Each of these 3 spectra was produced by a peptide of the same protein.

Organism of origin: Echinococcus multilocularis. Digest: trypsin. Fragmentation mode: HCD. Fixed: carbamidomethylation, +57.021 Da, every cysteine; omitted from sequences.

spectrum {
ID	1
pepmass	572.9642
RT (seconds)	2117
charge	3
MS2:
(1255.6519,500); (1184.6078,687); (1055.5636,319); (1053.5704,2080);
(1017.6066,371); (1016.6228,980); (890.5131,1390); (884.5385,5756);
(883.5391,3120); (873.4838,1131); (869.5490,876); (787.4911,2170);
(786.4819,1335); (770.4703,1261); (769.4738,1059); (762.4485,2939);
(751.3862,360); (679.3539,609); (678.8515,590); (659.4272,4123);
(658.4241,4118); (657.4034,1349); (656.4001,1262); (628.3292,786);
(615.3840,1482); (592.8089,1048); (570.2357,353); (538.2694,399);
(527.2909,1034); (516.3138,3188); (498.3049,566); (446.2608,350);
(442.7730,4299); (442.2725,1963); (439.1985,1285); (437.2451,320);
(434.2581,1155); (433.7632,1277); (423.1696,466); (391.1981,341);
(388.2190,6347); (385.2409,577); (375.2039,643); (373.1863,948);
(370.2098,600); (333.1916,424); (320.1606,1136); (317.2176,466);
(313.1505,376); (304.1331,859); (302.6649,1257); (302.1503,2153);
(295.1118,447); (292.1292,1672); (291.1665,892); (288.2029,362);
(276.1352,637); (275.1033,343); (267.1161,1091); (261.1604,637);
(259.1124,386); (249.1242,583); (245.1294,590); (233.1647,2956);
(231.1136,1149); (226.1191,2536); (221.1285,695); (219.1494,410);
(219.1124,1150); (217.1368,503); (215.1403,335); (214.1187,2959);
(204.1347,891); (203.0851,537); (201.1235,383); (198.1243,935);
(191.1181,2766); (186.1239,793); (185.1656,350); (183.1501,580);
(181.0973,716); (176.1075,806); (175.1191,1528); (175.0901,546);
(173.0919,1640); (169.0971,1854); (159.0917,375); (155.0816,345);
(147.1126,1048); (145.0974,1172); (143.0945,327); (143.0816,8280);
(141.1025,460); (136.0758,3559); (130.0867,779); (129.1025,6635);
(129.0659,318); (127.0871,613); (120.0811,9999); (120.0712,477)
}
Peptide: AAAFTAMYQFVKPSGK
Confidence in the match: confident
Labelled peaks: 120.0811 F immonium | 129.1025 y1-H2O+ | 130.0867 y1-NH3+ | 136.0758 Y immonium | 143.0816 b2+ | 147.1126 y1+ | 186.1239 a3+ | 204.1347 y2+ | 214.1187 b3+ | 291.1665 y3+ | 302.1503 int AFT-H2O | 304.1331 int TAM | 320.1606 int AFT | 370.2098 y4-H2O+ | 375.2039 int QFV | 388.2190 y4+ | 391.1981 int AAFT | 423.1696 int MYQ | 437.2451 y8-NH3++ | 439.1985 int YQF | 498.3049 y5-H2O+ | 516.3138 y5+ | 527.2909 y9++ | 538.2694 int YQFV | 570.2357 int MYQF | 592.8089 y10++ | 615.3840 y6+ | 628.3292 y11++ | 678.8515 y12++ | 679.3539 y12++ isotope | 762.4485 y7+ | 873.4838 y8-NH3+ | 890.5131 y8+ | 1053.5704 y9+ | 1184.6078 y10+ | 1255.6519 y11+

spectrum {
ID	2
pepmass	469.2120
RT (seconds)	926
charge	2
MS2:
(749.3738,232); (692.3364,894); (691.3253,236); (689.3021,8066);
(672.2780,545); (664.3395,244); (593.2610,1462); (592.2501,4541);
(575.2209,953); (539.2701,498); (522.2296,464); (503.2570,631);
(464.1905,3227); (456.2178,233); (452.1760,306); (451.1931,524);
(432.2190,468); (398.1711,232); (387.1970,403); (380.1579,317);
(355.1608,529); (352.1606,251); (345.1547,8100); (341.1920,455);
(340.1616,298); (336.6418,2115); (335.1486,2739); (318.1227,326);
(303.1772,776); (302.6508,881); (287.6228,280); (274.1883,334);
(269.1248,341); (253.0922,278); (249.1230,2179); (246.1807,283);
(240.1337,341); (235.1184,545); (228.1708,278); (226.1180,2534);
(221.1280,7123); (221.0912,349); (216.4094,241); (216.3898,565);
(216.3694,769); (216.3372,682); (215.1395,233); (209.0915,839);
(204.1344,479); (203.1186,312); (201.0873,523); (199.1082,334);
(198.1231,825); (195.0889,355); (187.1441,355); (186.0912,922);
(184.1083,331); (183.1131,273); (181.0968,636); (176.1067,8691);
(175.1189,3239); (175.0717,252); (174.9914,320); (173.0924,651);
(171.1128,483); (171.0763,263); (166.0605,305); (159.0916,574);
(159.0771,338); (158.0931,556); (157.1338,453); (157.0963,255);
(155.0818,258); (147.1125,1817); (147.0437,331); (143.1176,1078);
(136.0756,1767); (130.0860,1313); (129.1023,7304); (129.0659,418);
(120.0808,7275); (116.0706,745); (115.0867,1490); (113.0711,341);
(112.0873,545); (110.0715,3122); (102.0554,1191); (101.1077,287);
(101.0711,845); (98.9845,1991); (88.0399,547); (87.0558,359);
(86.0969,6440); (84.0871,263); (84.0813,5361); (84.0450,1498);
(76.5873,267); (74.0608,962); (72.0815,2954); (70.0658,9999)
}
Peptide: FTPQECR
Confidence in the match: confident
Labelled peaks: 70.0658 P immonium | 74.0608 T immonium | 84.0450 E-H2O immonium | 101.0711 Q immonium | 102.0554 E immonium | 112.0873 R-NH3 immonium | 120.0808 F immonium | 158.0931 y1-NH3+ | 171.1128 int TP-CO | 175.1189 y1+ | 181.0968 int TP-H2O | 198.1231 int PQ-CO | 199.1082 int TP | 221.1280 a2+ | 226.1180 int PQ | 249.1230 b2+ | 287.6228 y4-H2O++ | 318.1227 y2-NH3+ | 335.1486 y2+ | 336.6418 y5-NH3++ | 345.1547 y5++ | 355.1608 int PQE | 464.1905 y3+ | 575.2209 y4-NH3+ | 592.2501 y4+ | 672.2780 y5-NH3+ | 689.3021 y5+

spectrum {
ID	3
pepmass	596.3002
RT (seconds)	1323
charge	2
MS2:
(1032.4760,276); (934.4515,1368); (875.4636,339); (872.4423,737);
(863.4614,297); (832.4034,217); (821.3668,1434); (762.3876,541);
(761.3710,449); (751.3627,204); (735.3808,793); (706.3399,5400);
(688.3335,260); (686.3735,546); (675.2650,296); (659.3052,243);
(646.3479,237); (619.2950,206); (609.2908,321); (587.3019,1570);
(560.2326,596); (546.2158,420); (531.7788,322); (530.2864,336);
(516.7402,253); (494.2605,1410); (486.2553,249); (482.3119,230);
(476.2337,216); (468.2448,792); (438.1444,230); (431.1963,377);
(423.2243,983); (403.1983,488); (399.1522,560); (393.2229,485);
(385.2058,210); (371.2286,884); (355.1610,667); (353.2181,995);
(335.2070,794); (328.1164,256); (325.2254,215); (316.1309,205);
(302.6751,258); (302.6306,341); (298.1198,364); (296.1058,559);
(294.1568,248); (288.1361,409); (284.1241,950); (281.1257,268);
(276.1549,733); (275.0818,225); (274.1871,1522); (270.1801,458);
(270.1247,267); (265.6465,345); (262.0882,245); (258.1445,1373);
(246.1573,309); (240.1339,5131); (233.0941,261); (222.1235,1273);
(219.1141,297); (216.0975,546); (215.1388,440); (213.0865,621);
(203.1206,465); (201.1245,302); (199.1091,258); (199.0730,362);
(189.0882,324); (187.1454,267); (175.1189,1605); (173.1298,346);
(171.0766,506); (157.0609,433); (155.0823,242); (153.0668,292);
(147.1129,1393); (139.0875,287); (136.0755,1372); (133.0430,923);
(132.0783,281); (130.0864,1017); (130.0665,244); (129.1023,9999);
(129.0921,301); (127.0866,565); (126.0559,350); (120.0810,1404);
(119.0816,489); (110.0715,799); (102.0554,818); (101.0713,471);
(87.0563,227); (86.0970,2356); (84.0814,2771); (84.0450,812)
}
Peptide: EKIDPDAFEK
Confidence in the match: confident
Labelled peaks: 84.0450 E-H2O immonium | 84.0814 K-NH3 immonium | 86.0970 L/I immonium | 102.0554 a1+ | 120.0810 F immonium | 129.1023 y1-H2O+ | 130.0864 y1-NH3+ | 147.1129 y1+ | 240.1339 b2-H2O+ | 258.1445 b2+ | 276.1549 y2+ | 284.1241 int PDA | 328.1164 int DPD | 353.2181 b3-H2O+ | 371.2286 b3+ | 399.1522 int DPDA | 423.2243 y3+ | 468.2448 b4-H2O+ | 486.2553 b4+ | 494.2605 y4+ | 531.7788 y9++ | 560.2326 int PDAFE | 609.2908 y5+ | 688.3335 y6-H2O+ | 706.3399 y6+ | 751.3627 b7-H2O+ | 821.3668 y7+ | 934.4515 y8+

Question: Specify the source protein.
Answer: Vesicle-fusing ATPase (EmuJ_000338600, A0A068XVN1).

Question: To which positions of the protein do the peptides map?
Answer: AAAFTAMYQFVKPSGK (428-443), EKIDPDAFEK (444-453), FTPQECR (677-683).

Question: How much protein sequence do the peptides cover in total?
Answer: Out of 737 residues, 33; that is 4%.